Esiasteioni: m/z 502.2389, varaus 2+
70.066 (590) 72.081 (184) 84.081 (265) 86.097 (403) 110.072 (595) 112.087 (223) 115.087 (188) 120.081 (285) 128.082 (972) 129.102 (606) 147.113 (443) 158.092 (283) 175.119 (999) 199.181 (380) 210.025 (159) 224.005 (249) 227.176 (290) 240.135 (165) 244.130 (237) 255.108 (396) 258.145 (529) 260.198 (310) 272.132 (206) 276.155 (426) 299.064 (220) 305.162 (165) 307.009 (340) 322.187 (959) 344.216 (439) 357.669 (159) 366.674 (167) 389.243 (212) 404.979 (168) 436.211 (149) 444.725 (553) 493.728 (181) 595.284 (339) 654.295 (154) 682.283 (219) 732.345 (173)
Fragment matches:
  110.072 imm(H)
  112.087 imm(R-NH3)
  120.081 imm(F)
  158.092 y1-NH3
  175.119 y1
  255.108 b2-NH3
  272.132 b2
  305.162 y2-NH3
  322.187 y2
  357.669 y6-H2O 2+
  366.674 y6 2+
  436.211 y7-NH3 2+
  444.725 y7 2+
  493.728 parent-NH3 2+
  595.284 y5
  654.295 a6
  682.283 b6
  732.345 y6
First choice: DRHSGEFR
Assignment confidence: secure
Chemical formula: C41H62N16O14; Intensity explained: 44%; Cleavages seen: 5 of 7; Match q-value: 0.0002; Protein match: Beta-crystallin A2 (Cryba2, Q9JJV1); Location: 168-175; Taxon: Mus musculus; Measured neutral mass: 1002.463 Da; Residues whose order the peaks leave open: S4-E6

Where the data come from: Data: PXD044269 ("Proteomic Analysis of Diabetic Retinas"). This sample is of Mus musculus origin. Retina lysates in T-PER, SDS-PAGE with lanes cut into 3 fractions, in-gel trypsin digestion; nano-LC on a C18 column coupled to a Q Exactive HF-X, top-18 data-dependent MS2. Sample conditions: strain: C57BL/6J; material: retina; extract: global proteome (no glycan enrichment). Cleaved with trypsin. Fragmentation method: HCD.